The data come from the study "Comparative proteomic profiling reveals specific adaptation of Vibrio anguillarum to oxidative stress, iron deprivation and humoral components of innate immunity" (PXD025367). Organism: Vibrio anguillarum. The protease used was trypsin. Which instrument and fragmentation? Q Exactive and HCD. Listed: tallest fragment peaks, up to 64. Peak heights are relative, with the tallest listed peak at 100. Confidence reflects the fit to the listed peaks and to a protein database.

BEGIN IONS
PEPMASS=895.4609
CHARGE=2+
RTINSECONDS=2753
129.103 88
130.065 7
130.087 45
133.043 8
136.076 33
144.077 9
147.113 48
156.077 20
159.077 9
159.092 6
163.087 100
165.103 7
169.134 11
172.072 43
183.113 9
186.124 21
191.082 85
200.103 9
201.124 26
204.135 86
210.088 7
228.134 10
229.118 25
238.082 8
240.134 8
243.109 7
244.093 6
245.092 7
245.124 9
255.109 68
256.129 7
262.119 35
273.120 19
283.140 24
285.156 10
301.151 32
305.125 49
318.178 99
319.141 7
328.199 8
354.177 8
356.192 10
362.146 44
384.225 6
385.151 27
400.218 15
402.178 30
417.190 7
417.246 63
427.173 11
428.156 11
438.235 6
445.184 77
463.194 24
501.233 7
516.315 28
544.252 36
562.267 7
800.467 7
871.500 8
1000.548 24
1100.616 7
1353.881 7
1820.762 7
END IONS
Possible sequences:
1. [+43.0058]-FNGTVEVEAGNLVVNGK (probable)
Molecular formula: C77H124N22O27
Calculated mass: 1788.9006 Da
Bond coverage: 13 of 16
Precursor neutral mass: 1788.907 Da
Residues whose order the peaks leave open: E6-V7, G10-L12
Fragment ions: 129.103 y(1)-H2O; 130.087 y(1)-NH3; 144.077 int. NG-CO; 147.113 y(1); 159.077 int. GT; 163.087 a(1); 172.072 int. NG; 183.113 int. TV-H2O; 186.124 y(2)-H2O; 191.082 b(1); 201.124 int. TV; 204.135 y(2); 228.134 int. NL; 229.118 int. VE; 243.109 int. AGN; 255.109 int. NGT-H2O; 273.120 int. NGT; 285.156 int. GNL; 301.151 y(3)-NH3; 305.125 b(2); 318.178 y(3); 356.192 int. AGNL; 362.146 b(3); 384.225 int. GNLV; 400.218 y(4)-NH3; 417.246 y(4); 445.184 b(4)-H2O; 463.194 b(4); 516.315 y(5); 544.252 b(5)-H2O; 562.267 b(5); 800.467 y(8); 871.500 y(9); 1000.548 y(10)